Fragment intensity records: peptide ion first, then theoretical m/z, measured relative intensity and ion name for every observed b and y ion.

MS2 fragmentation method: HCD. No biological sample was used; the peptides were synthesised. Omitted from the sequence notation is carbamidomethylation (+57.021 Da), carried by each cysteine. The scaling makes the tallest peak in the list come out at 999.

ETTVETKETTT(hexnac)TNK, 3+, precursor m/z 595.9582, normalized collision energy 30
    261.1557; 999 <y2>
    362.2034; 749 <y3>
    727.8647; 679 <y11^2>
    147.1128; 589 <y1>
    332.1452; 539 <b3>
    231.0975; 519 <b2>
    431.2137; 340 <b4>
    666.3304; 190 <y4>
    778.3885; 170 <y12^2>
    560.2562; 120 <b5>
    510.2482; 110 <b9^2>
    678.3304; 110 <y10^2>

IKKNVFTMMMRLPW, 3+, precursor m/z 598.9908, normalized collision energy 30
    833.4161; 999 <y6>
    702.3755; 899 <y5>
    302.1499; 869 <y2>
    205.0972; 789 <y1>
    964.4565; 400 <y7>
    1065.5043; 300 <y8>
    571.3351; 290 <y4>
    747.4113; 210 <b12^2>
    690.8693; 170 <b11^2>
    416.2580; 150 <b7^2>
    242.1863; 130 <b2>
    365.7342; 120 <b6^2>
    583.3926; 120 <b5>
    831.5087; 110 <b7>
    730.4610; 100 <b6>
    415.2340; 90 <y3>
    841.4406; 90 <y13^2>
    481.7782; 80 <b8^2>
    962.5492; 70 <b8>
    417.2117; 60 <y6^2>
    547.2985; 60 <b9^2>
    777.3931; 60 <y12^2>
    370.2813; 30 <b3>
    484.3242; 30 <b4>

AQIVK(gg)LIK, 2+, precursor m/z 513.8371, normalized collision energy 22
    827.5713; 999 <y6>
    200.1030; 669 <b2>
    714.4872; 480 <y5>
    147.1128; 200 <y1>
    313.1870; 200 <b3>
    615.4188; 160 <y4>
    880.5615; 130 <b7>
    414.2893; 80 <y6^2>
    767.4774; 80 <b6>
    260.1969; 60 <y2>
    373.2809; 50 <y3>
    412.2554; 50 <b4>
    478.3186; 40 <y7^2>

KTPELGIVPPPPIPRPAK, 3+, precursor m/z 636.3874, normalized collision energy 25
    535.3295; 999 <y10^2>
    838.5033; 430 <b8>
    839.5062; 230 <y16^2>
    875.5461; 170 <y8>
    468.2816; 140 <b9^2>
    778.4934; 140 <y7>
    438.2767; 130 <y8^2>
    486.8031; 110 <y9^2>
    739.4349; 100 <b7>
    972.5989; 100 <y9>
    1069.6517; 70 <y10>
    419.7553; 60 <b8^2>
    516.8080; 60 <b10^2>
    568.3566; 50 <y5>
    565.3344; 30 <b11^2>
    584.8637; 30 <y11^2>
    370.2211; 20 <b7^2>
    626.3508; 20 <b6>
    935.5560; 20 <b9>
    230.1499; 10 <b2>
    890.0300; 10 <y17^2>

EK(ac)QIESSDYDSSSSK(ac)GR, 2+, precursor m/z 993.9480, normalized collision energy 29
    1317.5553; 999 <y12>
    1446.5979; 989 <y13>
    1230.5233; 689 <y11>
    300.1554; 669 <b2>
    750.3741; 599 <y7>
    428.2140; 460 <b3>
    1028.4644; 460 <y9>
    865.4010; 370 <y8>
    1143.4913; 370 <y10>
    1559.6820; 290 <y14>
    232.1404; 160 <y2>
    541.2980; 150 <b4>
    576.3100; 150 <y5>
    663.3420; 100 <y6>

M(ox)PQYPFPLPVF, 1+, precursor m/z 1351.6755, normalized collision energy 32
    362.2074; 999 <y3>
    816.4655; 549 <y7>
    572.3442; 480 <y5>
    536.2173; 440 <b4>
    373.1540; 430 <b3>
    979.5287; 220 <y8>
    245.0954; 180 <b2>
    780.3385; 140 <b6>
    719.4127; 100 <y6>
    990.4753; 90 <b8>
    475.2915; 50 <y4>
    1204.6401; 30 <y10>
    265.1547; 20 <y2>
    877.3913; 20 <b7>

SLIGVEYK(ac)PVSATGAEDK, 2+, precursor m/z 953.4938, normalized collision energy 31
    974.4789; 999 <y10>
    778.3577; 210 <y8>
    1144.5845; 200 <y11>
    1307.6478; 180 <y12>
    1436.6903; 180 <y13>
    201.1234; 140 <b2>
    371.2289; 140 <b4>
    620.2886; 140 <y6>
    519.2409; 90 <y5>
    691.3257; 80 <y7>
    1592.7803; 80 <y15>
    314.2074; 50 <b3>
    470.2973; 50 <b5>
    599.3399; 40 <b6>
    262.1397; 30 <y2>
    462.2195; 30 <y4>
    572.7958; 30 <y11^2>
    877.4261; 30 <y9>
    147.1128; 20 <y1>
    391.1823; 20 <y3>
    1535.7588; 20 <y14>

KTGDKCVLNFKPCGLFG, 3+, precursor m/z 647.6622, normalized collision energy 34
    223.1077; 999 <y2>
    650.2966; 310 <y6>
    789.3923; 260 <b7>
    803.3975; 210 <b14^2>
    859.9395; 210 <b15^2>
    402.1983; 200 <b4>
    902.4764; 180 <b8>
    1163.5878; 150 <b10>
    530.2933; 140 <b5>
    1039.5029; 110 <y9>
    451.7419; 100 <b8^2>
    778.3916; 90 <y7>
    925.4600; 80 <y8>
    1016.5193; 80 <b9>
    395.1998; 70 <b7^2>
    646.3450; 70 <b11^2>
    230.1499; 60 <b2>
    345.6656; 50 <b6^2>
    582.2975; 50 <b10^2>
    690.3239; 50 <b6>
    1152.5870; 40 <y10>
    508.7633; 30 <b9^2>
    906.9422; 30 <y16^2>
    1291.6827; 30 <b11>
    694.8714; 20 <b12^2>